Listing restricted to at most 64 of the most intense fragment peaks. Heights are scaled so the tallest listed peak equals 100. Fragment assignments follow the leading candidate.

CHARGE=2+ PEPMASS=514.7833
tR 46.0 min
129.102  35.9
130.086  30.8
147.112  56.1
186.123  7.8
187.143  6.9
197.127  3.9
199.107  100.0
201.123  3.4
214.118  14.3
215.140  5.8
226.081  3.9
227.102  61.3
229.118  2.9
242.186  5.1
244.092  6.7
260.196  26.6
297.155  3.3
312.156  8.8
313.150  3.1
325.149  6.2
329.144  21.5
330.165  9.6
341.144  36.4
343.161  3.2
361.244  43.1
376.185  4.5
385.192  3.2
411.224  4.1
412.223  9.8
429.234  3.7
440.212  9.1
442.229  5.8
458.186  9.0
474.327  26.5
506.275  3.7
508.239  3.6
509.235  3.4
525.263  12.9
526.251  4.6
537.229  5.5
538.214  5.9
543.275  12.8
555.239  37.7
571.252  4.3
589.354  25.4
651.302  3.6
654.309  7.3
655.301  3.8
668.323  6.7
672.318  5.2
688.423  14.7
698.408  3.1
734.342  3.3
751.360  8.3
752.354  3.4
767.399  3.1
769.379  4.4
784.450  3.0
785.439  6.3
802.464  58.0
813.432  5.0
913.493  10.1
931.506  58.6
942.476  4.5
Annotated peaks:
mz,ion
129.10,y1-H2O+
130.09,y1-NH3+
147.11,y1+
186.12,int. NV-CO
187.14,int. IT-CO
197.13,int. IT-H2O
199.11,a2+
201.12,int. DI-CO
214.12,int. NV
215.14,int. IT
226.08,int. EN-H2O
227.10,b2+
229.12,int. DI
242.19,y2-H2O+
244.09,int. EN
260.20,y2+
312.16,int. DIT-H2O
313.15,a3+
325.15,int. ENV-H2O
329.14,int. NVD
330.17,int. DIT
341.14,b3+
343.16,int. ENV
361.24,y3+
429.23,int. VDIT
440.21,b4+
442.23,int. NVDI
458.19,int. ENVD
474.33,y4+
506.28,precursor-NH3++
537.23,b5-H2O+
538.21,b5-NH3+
555.24,b5+
589.35,y5+
651.30,b6-NH3+
668.32,b6+
688.42,y6+
751.36,b7-H2O+
784.45,y7-H2O+
785.44,y7-NH3+
802.46,y7+
913.49,y8-H2O+
931.51,y8+
Suggested sequence: PENVDITLK (firm, 99%)
Modified residues: none
Chemical formula: C45H77N11O16
Intensity explained: 88%
Bonds covered: 8 of 8
Precursor neutral mass: 1027.552 Da
Cleavage: one end was not made by the enzyme
Residues whose order the peaks leave open: none

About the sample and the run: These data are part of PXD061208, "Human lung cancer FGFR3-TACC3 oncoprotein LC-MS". Species: Homo sapiens. The sample: strain: A549; material: cell lysate immunoprecipitate; genotype: FGFR3 overexpression; extract: anti-FLAG immunoprecipitation. Digestion protease: trypsin. The instrument was Orbitrap Exploris 480, and the fragmentation method was HCD.